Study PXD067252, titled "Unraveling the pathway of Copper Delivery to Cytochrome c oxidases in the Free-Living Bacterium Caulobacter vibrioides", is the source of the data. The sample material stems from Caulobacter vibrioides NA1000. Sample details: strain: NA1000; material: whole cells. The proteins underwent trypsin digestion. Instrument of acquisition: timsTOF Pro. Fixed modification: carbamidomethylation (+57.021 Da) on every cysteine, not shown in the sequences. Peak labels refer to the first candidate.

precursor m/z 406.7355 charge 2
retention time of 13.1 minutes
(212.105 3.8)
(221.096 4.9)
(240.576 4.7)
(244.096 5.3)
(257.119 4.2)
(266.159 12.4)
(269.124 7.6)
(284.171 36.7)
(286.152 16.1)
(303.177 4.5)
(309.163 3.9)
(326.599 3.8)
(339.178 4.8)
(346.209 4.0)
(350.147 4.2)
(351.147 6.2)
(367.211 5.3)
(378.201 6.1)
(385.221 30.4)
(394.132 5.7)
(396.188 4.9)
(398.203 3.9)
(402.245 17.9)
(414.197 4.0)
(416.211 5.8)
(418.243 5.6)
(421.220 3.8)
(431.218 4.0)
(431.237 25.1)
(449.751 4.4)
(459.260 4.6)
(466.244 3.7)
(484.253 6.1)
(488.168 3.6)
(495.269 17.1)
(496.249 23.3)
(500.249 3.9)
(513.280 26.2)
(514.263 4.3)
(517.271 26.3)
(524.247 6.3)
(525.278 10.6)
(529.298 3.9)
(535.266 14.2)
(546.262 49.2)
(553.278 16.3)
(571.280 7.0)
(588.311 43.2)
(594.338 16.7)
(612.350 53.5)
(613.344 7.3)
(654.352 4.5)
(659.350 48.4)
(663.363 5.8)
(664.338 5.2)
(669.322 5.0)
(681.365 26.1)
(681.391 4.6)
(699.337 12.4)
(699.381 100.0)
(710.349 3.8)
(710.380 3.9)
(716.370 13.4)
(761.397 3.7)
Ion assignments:
284.171 → y2
385.221 → y3
513.280 → y4
612.350 → y5
699.381 → y6
529.298 → b5
367.211 → y3-18
495.269 → y4-18
496.249 → y4-17
594.338 → y5-18
681.365 → y6-18
466.244 → internal VQTH
Interpretation: LSVQTHK
Match confidence: very high
Mods: none
Elemental formula: C35H61N11O11
Intensity explained: 41%
Protein: 7-carboxy-7-deazaguanine synthase (queE, Q9A3P3)
Measured neutral mass: 811.456 Da